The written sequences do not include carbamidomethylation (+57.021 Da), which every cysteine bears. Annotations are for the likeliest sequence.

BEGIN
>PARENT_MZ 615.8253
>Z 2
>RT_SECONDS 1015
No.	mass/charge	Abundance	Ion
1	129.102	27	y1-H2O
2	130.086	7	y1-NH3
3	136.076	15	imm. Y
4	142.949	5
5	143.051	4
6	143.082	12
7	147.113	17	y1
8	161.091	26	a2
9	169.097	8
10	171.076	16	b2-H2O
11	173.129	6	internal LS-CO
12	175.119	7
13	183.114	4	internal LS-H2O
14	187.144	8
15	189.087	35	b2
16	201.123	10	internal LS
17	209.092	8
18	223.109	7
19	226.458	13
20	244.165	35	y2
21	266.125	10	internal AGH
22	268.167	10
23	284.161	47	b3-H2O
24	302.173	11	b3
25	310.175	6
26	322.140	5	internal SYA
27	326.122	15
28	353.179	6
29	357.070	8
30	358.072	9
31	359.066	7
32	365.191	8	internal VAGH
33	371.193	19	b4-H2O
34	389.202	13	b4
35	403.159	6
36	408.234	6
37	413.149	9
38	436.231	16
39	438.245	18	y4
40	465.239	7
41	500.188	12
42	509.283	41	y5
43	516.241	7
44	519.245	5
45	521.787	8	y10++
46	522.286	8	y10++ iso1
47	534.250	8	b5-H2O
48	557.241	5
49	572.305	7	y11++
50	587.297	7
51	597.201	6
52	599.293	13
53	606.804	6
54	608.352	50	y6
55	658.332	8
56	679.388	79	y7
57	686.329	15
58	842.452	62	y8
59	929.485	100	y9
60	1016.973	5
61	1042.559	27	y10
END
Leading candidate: STLSYAVAGHPK [0.99]
Modified residues: none
Theoretical neutral mass: 1229.6404 Da
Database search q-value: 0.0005

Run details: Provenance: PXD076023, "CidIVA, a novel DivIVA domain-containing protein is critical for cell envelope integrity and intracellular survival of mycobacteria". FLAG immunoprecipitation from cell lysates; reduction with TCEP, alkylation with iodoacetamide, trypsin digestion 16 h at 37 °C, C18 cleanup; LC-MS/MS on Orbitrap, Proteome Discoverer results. Recorded for this sample: organism: Mycobacterium smegmatis; material: cell lysate immunoprecipitate; treatment: anti-FLAG pull-down; time: 12 h growth. Digested with trypsin. The instrument in this experiment was orbitrap; ions were fragmented by HCD.